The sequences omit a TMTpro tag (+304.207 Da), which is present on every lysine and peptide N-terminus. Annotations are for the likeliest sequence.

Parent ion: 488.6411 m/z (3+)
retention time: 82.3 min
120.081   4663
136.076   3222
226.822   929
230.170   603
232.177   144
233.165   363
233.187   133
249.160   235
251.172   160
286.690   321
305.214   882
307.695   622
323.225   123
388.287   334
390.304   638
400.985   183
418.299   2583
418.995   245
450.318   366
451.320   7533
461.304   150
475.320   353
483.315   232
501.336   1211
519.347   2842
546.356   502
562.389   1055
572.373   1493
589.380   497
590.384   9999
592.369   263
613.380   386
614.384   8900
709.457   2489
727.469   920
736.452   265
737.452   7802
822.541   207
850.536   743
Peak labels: 451.320 y1; 614.384 y2; 307.695 y2^2+; 727.469 y3; 418.299 b1; 519.347 b2; 590.384 b3; 737.452 b4; 850.536 b5; 709.457 y3-H2O; 501.336 b2-H2O; 572.373 b3-H2O; 390.304 a1; 562.389 a3; 822.541 a5; 120.081 imm. F; 136.076 imm. Y; 305.214 tag ion
Assignment: ITAFIYK
Estimated probability: 98%
Alternative assignments: n/a
Precursor mass error: -2.1 ppm | Share of listed intensity explained: 89% | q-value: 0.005 | Order not fixed by the main ion series: none

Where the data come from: The proteins underwent trypsin digestion. Measured on Orbitrap Fusion Lumos.